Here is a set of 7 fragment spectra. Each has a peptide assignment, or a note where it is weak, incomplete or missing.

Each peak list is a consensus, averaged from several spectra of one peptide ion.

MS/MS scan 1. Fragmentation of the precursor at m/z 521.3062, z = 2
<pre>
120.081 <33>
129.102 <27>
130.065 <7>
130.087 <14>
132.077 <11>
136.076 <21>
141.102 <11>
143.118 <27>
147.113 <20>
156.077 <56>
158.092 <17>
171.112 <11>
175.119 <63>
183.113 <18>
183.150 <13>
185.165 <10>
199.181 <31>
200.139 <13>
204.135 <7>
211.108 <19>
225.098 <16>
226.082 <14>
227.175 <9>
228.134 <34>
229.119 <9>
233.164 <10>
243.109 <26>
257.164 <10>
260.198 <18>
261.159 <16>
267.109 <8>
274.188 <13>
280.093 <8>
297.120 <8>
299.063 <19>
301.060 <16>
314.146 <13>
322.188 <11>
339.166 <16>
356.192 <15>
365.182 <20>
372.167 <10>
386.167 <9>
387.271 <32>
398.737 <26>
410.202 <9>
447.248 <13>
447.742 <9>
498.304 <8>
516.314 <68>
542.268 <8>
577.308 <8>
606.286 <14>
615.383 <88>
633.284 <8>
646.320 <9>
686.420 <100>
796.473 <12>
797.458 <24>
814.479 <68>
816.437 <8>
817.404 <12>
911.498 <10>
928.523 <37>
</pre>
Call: INQAVEIVR, confident
Monoisotopic mass: 1040.5978 Da
Share of listed intensity explained: 58%
Interpreted peaks:
<pre>
120.081 <33> <n/a>
129.102 <27> <n/a>
130.065 <7> <n/a>
130.087 <14> <n/a>
132.077 <11> <n/a>
136.076 <21> <n/a>
141.102 <11> <n/a>
143.118 <27> <int(AV-CO)>
147.113 <20> <n/a>
156.077 <56> <n/a>
158.092 <17> <y1-NH3>
171.112 <11> <int(AV)>
175.119 <63> <y1>
183.113 <18> <n/a>
183.150 <13> <n/a>
185.165 <10> <n/a>
199.181 <31> <n/a>
200.139 <13> <a2>
204.135 <7> <n/a>
211.108 <19> <b2-NH3>
225.098 <16> <n/a>
226.082 <14> <n/a>
227.175 <9> <n/a>
228.134 <34> <b2>
229.119 <9> <int(VE)>
233.164 <10> <n/a>
243.109 <26> <int(NQ)>
257.164 <10> <y2-NH3>
260.198 <18> <n/a>
261.159 <16> <n/a>
267.109 <8> <n/a>
274.188 <13> <y2>
280.093 <8> <n/a>
297.120 <8> <n/a>
299.063 <19> <n/a>
301.060 <16> <n/a>
314.146 <13> <int(NQA)>
322.188 <11> <n/a>
339.166 <16> <b3-NH3>
356.192 <15> <b3>
365.182 <20> <n/a>
372.167 <10> <n/a>
386.167 <9> <n/a>
387.271 <32> <y3>
398.737 <26> <y7-H2O 2+>
410.202 <9> <b4-NH3>
447.248 <13> <n/a>
447.742 <9> <n/a>
498.304 <8> <y4-H2O>
516.314 <68> <y4>
542.268 <8> <n/a>
577.308 <8> <n/a>
606.286 <14> <n/a>
615.383 <88> <y5>
633.284 <8> <n/a>
646.320 <9> <n/a>
686.420 <100> <y6>
796.473 <12> <y7-H2O>
797.458 <24> <y7-NH3>
814.479 <68> <y7>
816.437 <8> <n/a>
817.404 <12> <n/a>
911.498 <10> <y8-NH3>
928.523 <37> <y8>
</pre>

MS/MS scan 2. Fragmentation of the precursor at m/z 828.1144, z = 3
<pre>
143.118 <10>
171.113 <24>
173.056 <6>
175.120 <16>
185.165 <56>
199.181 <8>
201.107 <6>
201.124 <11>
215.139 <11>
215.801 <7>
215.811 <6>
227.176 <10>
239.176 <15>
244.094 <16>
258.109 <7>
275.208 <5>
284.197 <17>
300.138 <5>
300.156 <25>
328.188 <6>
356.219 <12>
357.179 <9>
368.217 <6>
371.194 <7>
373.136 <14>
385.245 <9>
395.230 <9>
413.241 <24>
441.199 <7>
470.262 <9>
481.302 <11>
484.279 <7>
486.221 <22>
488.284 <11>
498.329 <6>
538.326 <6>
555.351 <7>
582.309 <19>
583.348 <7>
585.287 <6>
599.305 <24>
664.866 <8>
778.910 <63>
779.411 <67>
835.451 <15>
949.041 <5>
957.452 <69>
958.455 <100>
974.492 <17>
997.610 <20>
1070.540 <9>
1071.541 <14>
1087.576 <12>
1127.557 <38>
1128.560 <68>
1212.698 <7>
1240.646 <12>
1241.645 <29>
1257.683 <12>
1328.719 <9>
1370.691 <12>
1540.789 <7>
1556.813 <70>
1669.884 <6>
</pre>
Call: IDLETDLVEELNTPVLNALDKK, possible
Interpreted peaks:
<pre>
143.118 <10> <n/a>
171.113 <24> <n/a>
173.056 <6> <n/a>
175.120 <16> <n/a>
185.165 <56> <n/a>
199.181 <8> <n/a>
201.107 <6> <n/a>
201.124 <11> <a2>
215.139 <11> <n/a>
215.801 <7> <n/a>
215.811 <6> <n/a>
227.176 <10> <n/a>
239.176 <15> <n/a>
244.094 <16> <n/a>
258.109 <7> <n/a>
275.208 <5> <y2>
284.197 <17> <n/a>
300.138 <5> <n/a>
300.156 <25> <n/a>
328.188 <6> <n/a>
356.219 <12> <n/a>
357.179 <9> <n/a>
368.217 <6> <n/a>
371.194 <7> <n/a>
373.136 <14> <n/a>
385.245 <9> <n/a>
395.230 <9> <n/a>
413.241 <24> <n/a>
441.199 <7> <n/a>
470.262 <9> <n/a>
481.302 <11> <n/a>
484.279 <7> <n/a>
486.221 <22> <n/a>
488.284 <11> <n/a>
498.329 <6> <n/a>
538.326 <6> <n/a>
555.351 <7> <n/a>
582.309 <19> <n/a>
583.348 <7> <n/a>
585.287 <6> <n/a>
599.305 <24> <n/a>
664.866 <8> <n/a>
778.910 <63> <n/a>
779.411 <67> <n/a>
835.451 <15> <n/a>
949.041 <5> <n/a>
957.452 <69> <n/a>
958.455 <100> <n/a>
974.492 <17> <n/a>
997.610 <20> <y9>
1070.540 <9> <n/a>
1071.541 <14> <n/a>
1087.576 <12> <n/a>
1127.557 <38> <n/a>
1128.560 <68> <n/a>
1212.698 <7> <y11>
1240.646 <12> <n/a>
1241.645 <29> <n/a>
1257.683 <12> <n/a>
1328.719 <9> <n/a>
1370.691 <12> <n/a>
1540.789 <7> <n/a>
1556.813 <70> <n/a>
1669.884 <6> <n/a>
</pre>

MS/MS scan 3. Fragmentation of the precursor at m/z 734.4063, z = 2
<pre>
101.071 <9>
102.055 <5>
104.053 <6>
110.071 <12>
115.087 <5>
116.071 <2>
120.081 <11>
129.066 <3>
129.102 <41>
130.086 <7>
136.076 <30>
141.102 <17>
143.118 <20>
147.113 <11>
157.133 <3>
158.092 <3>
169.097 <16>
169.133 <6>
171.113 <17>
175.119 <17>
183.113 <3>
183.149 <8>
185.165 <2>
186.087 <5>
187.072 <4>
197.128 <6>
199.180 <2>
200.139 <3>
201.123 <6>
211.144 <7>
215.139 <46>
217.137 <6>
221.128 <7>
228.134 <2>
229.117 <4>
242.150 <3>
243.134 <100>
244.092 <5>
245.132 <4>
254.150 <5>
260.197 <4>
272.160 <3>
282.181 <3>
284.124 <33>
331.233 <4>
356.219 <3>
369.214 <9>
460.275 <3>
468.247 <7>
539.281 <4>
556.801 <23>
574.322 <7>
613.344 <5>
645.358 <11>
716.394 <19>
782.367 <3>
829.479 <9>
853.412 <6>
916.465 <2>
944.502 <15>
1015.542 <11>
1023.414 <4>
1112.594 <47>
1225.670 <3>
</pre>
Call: IEIPAN[Deamidated]IAANEALK, confident
Monoisotopic mass: 1466.7981 Da
Share of listed intensity explained: 70%
Interpreted peaks:
<pre>
101.071 <9> <n/a>
102.055 <5> <immonium E>
104.053 <6> <n/a>
110.071 <12> <n/a>
115.087 <5> <n/a>
116.071 <2> <n/a>
120.081 <11> <n/a>
129.066 <3> <n/a>
129.102 <41> <y1-H2O>
130.086 <7> <y1-NH3>
136.076 <30> <n/a>
141.102 <17> <int(PA-CO)>
143.118 <20> <n/a>
147.113 <11> <y1>
157.133 <3> <n/a>
158.092 <3> <int(AN-CO)>
169.097 <16> <int(PA)>
169.133 <6> <n/a>
171.113 <17> <n/a>
175.119 <17> <n/a>
183.113 <3> <n/a>
183.149 <8> <int(IP-CO)>
185.165 <2> <n/a>
186.087 <5> <int(AN)>
187.072 <4> <int(AN[Deamidated])>
197.128 <6> <n/a>
199.180 <2> <n/a>
200.139 <3> <n/a>
201.123 <6> <int(N[Deamidated]I-CO)>
211.144 <7> <int(IP)>
215.139 <46> <a2>
217.137 <6> <n/a>
221.128 <7> <n/a>
228.134 <2> <n/a>
229.117 <4> <int(N[Deamidated]I)>
242.150 <3> <n/a>
243.134 <100> <b2>
244.092 <5> <int(NE)>
245.132 <4> <n/a>
254.150 <5> <n/a>
260.197 <4> <y2>
272.160 <3> <n/a>
282.181 <3> <int(IPA)>
284.124 <33> <int(PAN[Deamidated])>
331.233 <4> <y3>
356.219 <3> <b3>
369.214 <9> <n/a>
460.275 <3> <y4>
468.247 <7> <int(PAN[Deamidated]IA)>
539.281 <4> <int(PAN[Deamidated]IAA)>
556.801 <23> <y11 2+>
574.322 <7> <y5>
613.344 <5> <y12 2+>
645.358 <11> <y6>
716.394 <19> <y7>
782.367 <3> <n/a>
829.479 <9> <y8>
853.412 <6> <n/a>
916.465 <2> <n/a>
944.502 <15> <y9>
1015.542 <11> <y10>
1023.414 <4> <n/a>
1112.594 <47> <y11>
1225.670 <3> <y12>
</pre>

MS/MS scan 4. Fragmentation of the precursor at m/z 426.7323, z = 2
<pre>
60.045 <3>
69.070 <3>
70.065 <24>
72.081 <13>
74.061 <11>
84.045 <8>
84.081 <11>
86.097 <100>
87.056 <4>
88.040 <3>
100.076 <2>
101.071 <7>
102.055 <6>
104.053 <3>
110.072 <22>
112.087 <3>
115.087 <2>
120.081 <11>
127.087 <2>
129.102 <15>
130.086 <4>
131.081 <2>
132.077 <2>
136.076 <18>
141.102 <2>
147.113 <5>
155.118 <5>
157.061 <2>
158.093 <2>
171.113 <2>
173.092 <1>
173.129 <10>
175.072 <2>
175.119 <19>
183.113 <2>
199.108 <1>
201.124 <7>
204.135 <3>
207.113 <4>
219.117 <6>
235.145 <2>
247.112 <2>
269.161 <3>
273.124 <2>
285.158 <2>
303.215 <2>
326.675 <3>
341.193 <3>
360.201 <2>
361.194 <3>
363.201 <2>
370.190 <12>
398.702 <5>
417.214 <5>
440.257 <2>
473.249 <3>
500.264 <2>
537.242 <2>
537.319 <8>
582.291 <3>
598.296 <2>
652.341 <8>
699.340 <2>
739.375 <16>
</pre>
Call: ISDSFKR, confident
Monoisotopic mass: 851.4501 Da
Share of listed intensity explained: 50%
Interpreted peaks:
<pre>
60.045 <3> <immonium S>
69.070 <3> <n/a>
70.065 <24> <n/a>
72.081 <13> <n/a>
74.061 <11> <n/a>
84.045 <8> <n/a>
84.081 <11> <immonium K-NH3>
86.097 <100> <immonium L/I>
87.056 <4> <n/a>
88.040 <3> <immonium D>
100.076 <2> <n/a>
101.071 <7> <n/a>
102.055 <6> <n/a>
104.053 <3> <n/a>
110.072 <22> <n/a>
112.087 <3> <immonium R-NH3>
115.087 <2> <n/a>
120.081 <11> <immonium F>
127.087 <2> <n/a>
129.102 <15> <n/a>
130.086 <4> <n/a>
131.081 <2> <n/a>
132.077 <2> <n/a>
136.076 <18> <n/a>
141.102 <2> <n/a>
147.113 <5> <n/a>
155.118 <5> <n/a>
157.061 <2> <n/a>
158.093 <2> <y1-NH3>
171.113 <2> <n/a>
173.092 <1> <n/a>
173.129 <10> <a2>
175.072 <2> <n/a>
175.119 <19> <y1>
183.113 <2> <b2-H2O>
199.108 <1> <n/a>
201.124 <7> <b2>
204.135 <3> <n/a>
207.113 <4> <n/a>
219.117 <6> <n/a>
235.145 <2> <n/a>
247.112 <2> <n/a>
269.161 <3> <y4 2+>
273.124 <2> <n/a>
285.158 <2> <n/a>
303.215 <2> <y2>
326.675 <3> <y5 2+>
341.193 <3> <n/a>
360.201 <2> <n/a>
361.194 <3> <n/a>
363.201 <2> <int(SFK)>
370.190 <12> <y6 2+>
398.702 <5> <n/a>
417.214 <5> <n/a>
440.257 <2> <n/a>
473.249 <3> <n/a>
500.264 <2> <n/a>
537.242 <2> <n/a>
537.319 <8> <y4>
582.291 <3> <n/a>
598.296 <2> <n/a>
652.341 <8> <y5>
699.340 <2> <n/a>
739.375 <16> <y6>
</pre>

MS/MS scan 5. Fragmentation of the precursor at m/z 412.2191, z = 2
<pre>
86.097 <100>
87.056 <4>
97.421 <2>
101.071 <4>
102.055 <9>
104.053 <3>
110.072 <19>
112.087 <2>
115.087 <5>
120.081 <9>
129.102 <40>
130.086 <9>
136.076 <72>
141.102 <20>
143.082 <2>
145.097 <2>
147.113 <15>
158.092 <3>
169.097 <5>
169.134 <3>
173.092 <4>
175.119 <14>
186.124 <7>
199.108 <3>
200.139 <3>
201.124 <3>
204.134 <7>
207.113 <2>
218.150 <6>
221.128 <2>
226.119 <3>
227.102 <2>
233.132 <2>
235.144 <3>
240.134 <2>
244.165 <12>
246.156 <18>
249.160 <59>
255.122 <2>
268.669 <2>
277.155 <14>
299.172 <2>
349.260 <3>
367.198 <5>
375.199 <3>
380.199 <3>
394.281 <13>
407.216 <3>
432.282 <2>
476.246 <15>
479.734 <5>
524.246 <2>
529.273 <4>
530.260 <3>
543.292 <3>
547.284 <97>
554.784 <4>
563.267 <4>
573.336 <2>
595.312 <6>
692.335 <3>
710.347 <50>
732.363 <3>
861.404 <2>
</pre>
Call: IYATEAR, confident
Monoisotopic mass: 822.4236 Da
Share of listed intensity explained: 64%
Interpreted peaks:
<pre>
86.097 <100> <immonium L/I>
87.056 <4> <n/a>
97.421 <2> <n/a>
101.071 <4> <n/a>
102.055 <9> <immonium E>
104.053 <3> <n/a>
110.072 <19> <n/a>
112.087 <2> <immonium R-NH3>
115.087 <5> <n/a>
120.081 <9> <n/a>
129.102 <40> <n/a>
130.086 <9> <n/a>
136.076 <72> <immonium Y>
141.102 <20> <n/a>
143.082 <2> <n/a>
145.097 <2> <int(AT-CO)>
147.113 <15> <n/a>
158.092 <3> <y1-NH3>
169.097 <5> <n/a>
169.134 <3> <n/a>
173.092 <4> <int(AT)>
175.119 <14> <y1>
186.124 <7> <n/a>
199.108 <3> <n/a>
200.139 <3> <n/a>
201.124 <3> <n/a>
204.134 <7> <n/a>
207.113 <2> <n/a>
218.150 <6> <n/a>
221.128 <2> <n/a>
226.119 <3> <n/a>
227.102 <2> <n/a>
233.132 <2> <n/a>
235.144 <3> <n/a>
240.134 <2> <n/a>
244.165 <12> <n/a>
246.156 <18> <y2>
249.160 <59> <a2>
255.122 <2> <n/a>
268.669 <2> <n/a>
277.155 <14> <b2>
299.172 <2> <n/a>
349.260 <3> <n/a>
367.198 <5> <n/a>
375.199 <3> <y3>
380.199 <3> <n/a>
394.281 <13> <n/a>
407.216 <3> <n/a>
432.282 <2> <n/a>
476.246 <15> <y4>
479.734 <5> <n/a>
524.246 <2> <n/a>
529.273 <4> <y5-H2O>
530.260 <3> <y5-NH3>
543.292 <3> <n/a>
547.284 <97> <y5>
554.784 <4> <n/a>
563.267 <4> <n/a>
573.336 <2> <n/a>
595.312 <6> <n/a>
692.335 <3> <y6-H2O>
710.347 <50> <y6>
732.363 <3> <n/a>
861.404 <2> <n/a>
</pre>

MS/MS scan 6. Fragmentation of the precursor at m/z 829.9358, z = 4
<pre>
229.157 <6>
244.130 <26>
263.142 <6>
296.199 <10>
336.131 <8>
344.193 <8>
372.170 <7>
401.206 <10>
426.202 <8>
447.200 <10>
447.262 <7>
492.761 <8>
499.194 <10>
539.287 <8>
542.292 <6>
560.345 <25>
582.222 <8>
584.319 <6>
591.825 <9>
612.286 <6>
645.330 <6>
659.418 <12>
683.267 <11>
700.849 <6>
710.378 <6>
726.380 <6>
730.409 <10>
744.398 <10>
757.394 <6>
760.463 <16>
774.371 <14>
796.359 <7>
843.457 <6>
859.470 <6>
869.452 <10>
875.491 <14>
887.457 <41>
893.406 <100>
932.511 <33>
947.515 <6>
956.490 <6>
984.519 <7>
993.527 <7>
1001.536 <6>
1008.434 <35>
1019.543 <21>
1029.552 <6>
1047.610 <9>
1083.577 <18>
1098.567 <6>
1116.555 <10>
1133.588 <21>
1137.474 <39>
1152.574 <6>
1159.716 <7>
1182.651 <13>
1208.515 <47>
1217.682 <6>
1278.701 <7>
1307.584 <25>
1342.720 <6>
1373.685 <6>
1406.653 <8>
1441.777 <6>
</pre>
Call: IATDPFVGNLTFFRVYSGVVNSGDTVLNSVK, probable
Monoisotopic mass: 3315.7139 Da
Share of listed intensity explained: 33%
Interpreted peaks:
<pre>
229.157 <6> <y2-NH3>
244.130 <26> <int(SGV)>
263.142 <6> <n/a>
296.199 <10> <n/a>
336.131 <8> <n/a>
344.193 <8> <n/a>
372.170 <7> <n/a>
401.206 <10> <b4>
426.202 <8> <n/a>
447.200 <10> <n/a>
447.262 <7> <y4>
492.761 <8> <n/a>
499.194 <10> <n/a>
539.287 <8> <n/a>
542.292 <6> <n/a>
560.345 <25> <y5>
582.222 <8> <n/a>
584.319 <6> <n/a>
591.825 <9> <n/a>
612.286 <6> <n/a>
645.330 <6> <b6>
659.418 <12> <y6>
683.267 <11> <n/a>
700.849 <6> <n/a>
710.378 <6> <n/a>
726.380 <6> <b7-H2O>
730.409 <10> <n/a>
744.398 <10> <b7>
757.394 <6> <n/a>
760.463 <16> <y7>
774.371 <14> <n/a>
796.359 <7> <n/a>
843.457 <6> <n/a>
859.470 <6> <n/a>
869.452 <10> <y17 2+>
875.491 <14> <y8>
887.457 <41> <n/a>
893.406 <100> <n/a>
932.511 <33> <y9>
947.515 <6> <y18 2+>
956.490 <6> <b17-NH3 2+>
984.519 <7> <b18-H2O 2+>
993.527 <7> <b18 2+>
1001.536 <6> <y10-H2O>
1008.434 <35> <n/a>
1019.543 <21> <y10>
1029.552 <6> <n/a>
1047.610 <9> <n/a>
1083.577 <18> <b20-H2O 2+>
1098.567 <6> <n/a>
1116.555 <10> <y11-NH3>
1133.588 <21> <y11>
1137.474 <39> <n/a>
1152.574 <6> <n/a>
1159.716 <7> <n/a>
1182.651 <13> <n/a>
1208.515 <47> <n/a>
1217.682 <6> <n/a>
1278.701 <7> <n/a>
1307.584 <25> <n/a>
1342.720 <6> <n/a>
1373.685 <6> <n/a>
1406.653 <8> <n/a>
1441.777 <6> <n/a>
</pre>

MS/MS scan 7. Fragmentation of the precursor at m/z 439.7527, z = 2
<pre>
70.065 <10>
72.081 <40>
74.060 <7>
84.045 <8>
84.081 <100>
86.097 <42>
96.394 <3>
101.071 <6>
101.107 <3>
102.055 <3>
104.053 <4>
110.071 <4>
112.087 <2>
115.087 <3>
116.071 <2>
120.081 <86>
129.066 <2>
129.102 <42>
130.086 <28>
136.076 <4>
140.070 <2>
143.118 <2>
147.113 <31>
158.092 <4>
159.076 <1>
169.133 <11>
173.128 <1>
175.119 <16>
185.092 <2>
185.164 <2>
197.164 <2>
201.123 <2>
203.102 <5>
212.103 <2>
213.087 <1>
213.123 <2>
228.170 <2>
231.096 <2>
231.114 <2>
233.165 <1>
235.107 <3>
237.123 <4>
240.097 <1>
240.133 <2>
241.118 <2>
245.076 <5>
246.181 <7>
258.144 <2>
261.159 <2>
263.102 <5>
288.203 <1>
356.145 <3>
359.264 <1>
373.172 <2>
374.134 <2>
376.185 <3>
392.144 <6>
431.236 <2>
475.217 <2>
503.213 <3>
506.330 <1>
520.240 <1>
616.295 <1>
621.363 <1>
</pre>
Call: KEDFLVK, confident
Monoisotopic mass: 877.4909 Da
Share of listed intensity explained: 80%
Interpreted peaks:
<pre>
70.065 <10> <n/a>
72.081 <40> <immonium V>
74.060 <7> <n/a>
84.045 <8> <immonium E-H2O>
84.081 <100> <immonium K-NH3>
86.097 <42> <immonium L/I>
96.394 <3> <n/a>
101.071 <6> <n/a>
101.107 <3> <a1>
102.055 <3> <immonium E>
104.053 <4> <n/a>
110.071 <4> <n/a>
112.087 <2> <n/a>
115.087 <3> <n/a>
116.071 <2> <n/a>
120.081 <86> <immonium F>
129.066 <2> <n/a>
129.102 <42> <y1-H2O>
130.086 <28> <y1-NH3>
136.076 <4> <n/a>
140.070 <2> <n/a>
143.118 <2> <n/a>
147.113 <31> <y1>
158.092 <4> <n/a>
159.076 <1> <n/a>
169.133 <11> <n/a>
173.128 <1> <n/a>
175.119 <16> <n/a>
185.092 <2> <n/a>
185.164 <2> <n/a>
197.164 <2> <n/a>
201.123 <2> <n/a>
203.102 <5> <n/a>
212.103 <2> <n/a>
213.087 <1> <n/a>
213.123 <2> <n/a>
228.170 <2> <y2-H2O>
231.096 <2> <n/a>
231.114 <2> <n/a>
233.165 <1> <int(FL-CO)>
235.107 <3> <int(DF-CO)>
237.123 <4> <n/a>
240.097 <1> <n/a>
240.133 <2> <b2-H2O>
241.118 <2> <b2-NH3>
245.076 <5> <int(ED)>
246.181 <7> <y2>
258.144 <2> <b2>
261.159 <2> <int(FL)>
263.102 <5> <int(DF)>
288.203 <1> <n/a>
356.145 <3> <b3-NH3>
359.264 <1> <y3>
373.172 <2> <b3>
374.134 <2> <int(EDF-H2O)>
376.185 <3> <int(DFL)>
392.144 <6> <int(EDF)>
431.236 <2> <precursor-NH3 2+>
475.217 <2> <n/a>
503.213 <3> <b4-NH3>
506.330 <1> <y4>
520.240 <1> <b4>
616.295 <1> <b5-NH3>
621.363 <1> <y5>
</pre>

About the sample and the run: Organism(s): Escherichia coli. Fragmentation was carried out by HCD.